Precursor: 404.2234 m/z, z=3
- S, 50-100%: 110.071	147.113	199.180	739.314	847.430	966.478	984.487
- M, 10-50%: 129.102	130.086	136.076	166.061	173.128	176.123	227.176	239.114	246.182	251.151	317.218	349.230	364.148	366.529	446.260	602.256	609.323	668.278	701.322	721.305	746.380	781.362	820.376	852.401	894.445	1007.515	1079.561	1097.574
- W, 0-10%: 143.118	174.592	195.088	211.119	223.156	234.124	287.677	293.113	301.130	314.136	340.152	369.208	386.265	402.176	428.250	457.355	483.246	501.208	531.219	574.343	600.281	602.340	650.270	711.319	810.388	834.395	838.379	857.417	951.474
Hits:
  LLHTHYEAVK, confident, 99%
Modified residues: none
Elemental formula: C56H87N15O15
Calculated mass: 1209.6506 Da
Mass error: -1.8 ppm
Bond coverage: 9 of 9
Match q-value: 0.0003
Order not shown by the fragments: none
Ions assigned: imm. H at 110.071; y1-H2O at 129.102; y1-NH3 at 130.086; imm. Y at 136.076; y1 at 147.113; a2 at 199.180; internal-HT-CO at 211.119; internal-LH-CO at 223.156; b2 at 227.176; internal-HT at 239.114; y2 at 246.182; internal-LH at 251.151; internal-YE at 293.113; internal-HY at 301.130; y3 at 317.218; internal-YEA at 364.148; y9^3 at 366.529; internal-THY at 402.176; y4-H2O at 428.250; y4 at 446.260; b8^2 at 483.246; internal-HYEA at 501.208; internal-THYE at 531.219; a5 at 574.343; b5 at 602.340; y5 at 609.323; y6 at 746.380; y7 at 847.430; b7 at 894.445; y8-H2O at 966.478; y8 at 984.487; y9-H2O at 1079.561; y9 at 1097.574

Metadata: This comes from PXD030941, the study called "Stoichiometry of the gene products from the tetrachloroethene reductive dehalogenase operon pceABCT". Proteins were digested with trypsin. Spectra were acquired on Orbitrap Exploris 480.